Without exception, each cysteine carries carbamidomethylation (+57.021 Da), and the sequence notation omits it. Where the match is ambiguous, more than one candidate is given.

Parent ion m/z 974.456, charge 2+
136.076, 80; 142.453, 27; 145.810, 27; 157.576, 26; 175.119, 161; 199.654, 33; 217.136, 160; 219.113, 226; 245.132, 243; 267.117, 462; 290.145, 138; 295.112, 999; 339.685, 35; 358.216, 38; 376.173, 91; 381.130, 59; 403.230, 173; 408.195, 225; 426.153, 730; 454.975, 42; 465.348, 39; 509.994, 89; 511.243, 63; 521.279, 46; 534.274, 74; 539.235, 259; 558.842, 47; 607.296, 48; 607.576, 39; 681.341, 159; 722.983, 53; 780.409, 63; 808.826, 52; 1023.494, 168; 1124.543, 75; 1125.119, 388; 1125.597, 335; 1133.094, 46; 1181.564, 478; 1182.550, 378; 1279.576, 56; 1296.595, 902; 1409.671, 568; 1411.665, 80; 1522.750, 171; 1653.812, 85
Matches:
* YMMLIDGTNEVFMIDR - confident
Modified residues: none | Share of listed intensity explained: 73% | Organism: Homo sapiens | Neutral mass: 1946.897 Da | Stretches of unproven order: Y1-M2, N9-E10
Assignments: [(175.119, "y1 +R"), (290.145, "y2 +D"), (403.230, "y3 +I"), (534.274, "y4 +M"), (681.341, "y5 +F"), (780.409, "y6 +V"), (1023.494, "y8 +NE"), (1124.543, "y9 +T"), (1181.564, "y10 +G"), (1296.595, "y11 +D"), (1409.671, "y12 +I"), (1522.750, "y13 +L"), (1653.812, "y14 +M"), (295.112, "b2 +YM"), (426.153, "b3 +M"), (539.235, "b4 +L"), (1279.576, "y11-NH3"), (267.117, "a2"), (511.243, "a4"), (217.136, "int ML-CO"), (245.132, "int ML"), (358.216, "int MLI"), (376.173, "int MML"), (136.076, "Y immonium")]

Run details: This one is from Homo sapiens. Proteolysis: trypsin. The fragmentation method was HCD.